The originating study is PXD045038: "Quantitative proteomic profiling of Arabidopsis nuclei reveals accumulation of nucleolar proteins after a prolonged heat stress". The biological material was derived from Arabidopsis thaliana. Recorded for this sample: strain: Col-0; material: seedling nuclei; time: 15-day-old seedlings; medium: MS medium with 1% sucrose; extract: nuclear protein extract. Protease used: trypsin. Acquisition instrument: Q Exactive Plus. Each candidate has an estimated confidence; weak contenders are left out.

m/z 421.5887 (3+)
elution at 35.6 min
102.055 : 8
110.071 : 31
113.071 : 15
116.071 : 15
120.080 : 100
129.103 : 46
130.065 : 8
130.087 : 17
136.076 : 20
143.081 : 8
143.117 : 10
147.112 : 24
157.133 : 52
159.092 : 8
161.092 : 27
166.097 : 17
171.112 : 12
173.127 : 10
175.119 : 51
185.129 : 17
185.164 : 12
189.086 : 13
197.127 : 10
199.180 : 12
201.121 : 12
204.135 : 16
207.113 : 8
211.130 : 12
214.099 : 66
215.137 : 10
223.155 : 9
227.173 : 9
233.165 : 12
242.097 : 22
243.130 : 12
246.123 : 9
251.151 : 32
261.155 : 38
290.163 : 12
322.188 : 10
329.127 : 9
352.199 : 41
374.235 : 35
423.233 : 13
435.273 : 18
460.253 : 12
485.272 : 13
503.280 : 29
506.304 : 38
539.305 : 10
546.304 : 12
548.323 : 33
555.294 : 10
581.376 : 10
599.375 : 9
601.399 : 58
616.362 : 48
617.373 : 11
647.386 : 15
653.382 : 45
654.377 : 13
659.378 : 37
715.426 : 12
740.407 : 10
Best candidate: HLTPVVLELGGK
Confidence: confident, 99%
Other possibilities: none
Mods: none
Theoretical neutral mass: 1261.7394 Da
Precursor mass error: +3.8 ppm
Intensity explained: 33%
Backbone bonds with an ion: 9 of 11
Neutral mass: 1261.744 Da
Peak labels: 102.055 [imm(E)], 110.071 [imm(H)], 129.103 [y1-H2O], 130.087 [y1-NH3], 147.112 [y1], 204.135 [y2], 223.155 [a2], 251.151 [b2], 261.155 [y3], 352.199 [b3], 374.235 [y4], 485.272 [y5-H2O], 503.280 [y5], 548.323 [b5], 616.362 [y6], 647.386 [b6], 715.426 [y7]